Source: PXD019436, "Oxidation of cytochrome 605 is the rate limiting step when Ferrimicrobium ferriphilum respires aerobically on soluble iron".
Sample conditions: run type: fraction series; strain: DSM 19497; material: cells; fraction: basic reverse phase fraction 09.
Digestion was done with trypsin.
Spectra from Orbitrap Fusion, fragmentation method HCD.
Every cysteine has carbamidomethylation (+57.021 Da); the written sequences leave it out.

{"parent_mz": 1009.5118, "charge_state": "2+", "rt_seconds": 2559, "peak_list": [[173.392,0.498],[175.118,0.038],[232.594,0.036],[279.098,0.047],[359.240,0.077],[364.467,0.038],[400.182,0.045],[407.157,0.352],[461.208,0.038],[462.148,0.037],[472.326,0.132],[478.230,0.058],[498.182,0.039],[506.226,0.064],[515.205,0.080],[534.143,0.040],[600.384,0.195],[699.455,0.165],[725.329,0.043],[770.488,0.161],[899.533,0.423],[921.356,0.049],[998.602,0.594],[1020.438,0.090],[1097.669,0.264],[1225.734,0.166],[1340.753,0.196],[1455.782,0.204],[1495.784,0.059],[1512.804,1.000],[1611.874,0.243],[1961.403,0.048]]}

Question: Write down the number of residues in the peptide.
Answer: 18 amino acid residues.

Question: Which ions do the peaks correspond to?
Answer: y1 +R = 175.118 | y3 +LA = 359.240 | y4 +L = 472.326 | y5 +Q = 600.384 | y6 +V = 699.455 | y7 +A = 770.488 | y8 +E = 899.533 | y9 +V = 998.602 | y10 +V = 1097.669 | y11 +Q = 1225.734 | y12 +D = 1340.753 | y13 +D = 1455.782 | y14 +G = 1512.804 | y15 +V = 1611.874 | b2 +YD = 279.098 | b3 +Q = 407.157 | b4 +V = 506.226 | b8 = 921.356 | b9 +V = 1020.438 | y14-NH3 = 1495.784 | a4 = 478.230 | DQVG internal = 400.182

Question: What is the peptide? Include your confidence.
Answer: YDQVGDDQVVEAVQLLAR [almost certain, 99%]

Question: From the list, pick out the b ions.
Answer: b2, b3, b4, b8 and b9.

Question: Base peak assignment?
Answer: Peak m/z 1512.804 -> y14: the last 14 residues (GDDQVVEAVQLLAR), charge 1+.